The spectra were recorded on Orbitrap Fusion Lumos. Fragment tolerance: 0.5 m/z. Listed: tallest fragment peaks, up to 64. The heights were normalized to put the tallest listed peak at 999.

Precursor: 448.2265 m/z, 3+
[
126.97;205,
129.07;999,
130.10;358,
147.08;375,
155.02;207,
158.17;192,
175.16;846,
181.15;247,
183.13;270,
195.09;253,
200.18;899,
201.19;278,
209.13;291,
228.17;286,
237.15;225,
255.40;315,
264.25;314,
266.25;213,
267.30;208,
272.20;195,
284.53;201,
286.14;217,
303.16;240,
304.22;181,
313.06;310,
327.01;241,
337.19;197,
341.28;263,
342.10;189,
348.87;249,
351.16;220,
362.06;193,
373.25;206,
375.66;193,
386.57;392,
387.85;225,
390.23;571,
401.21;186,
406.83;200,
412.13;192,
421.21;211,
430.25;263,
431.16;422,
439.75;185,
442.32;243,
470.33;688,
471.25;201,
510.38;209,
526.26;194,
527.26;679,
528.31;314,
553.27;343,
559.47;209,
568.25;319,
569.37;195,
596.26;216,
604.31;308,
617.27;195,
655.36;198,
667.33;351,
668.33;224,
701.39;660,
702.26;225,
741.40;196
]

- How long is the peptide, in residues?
  11 residues in total.

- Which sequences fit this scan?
  RALEM(+15.99)AQHSQR [confident, 99%]

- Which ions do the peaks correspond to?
    129.07 a1
  158.17 y1-NH3
  175.16 y1
  200.18 a2
  228.17 b2
  264.25 y4 2+
  303.16 y2
  341.28 b3
  373.25 y3-NH3
  390.23 y3
  470.33 b4
  471.25 b4 isotope
  527.26 y4
  528.31 y4 isotope
  617.27 b5
  655.36 y5

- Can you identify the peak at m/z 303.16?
  At m/z 303.16: y2, corresponding to the last 2 residues (QR), charge 1+.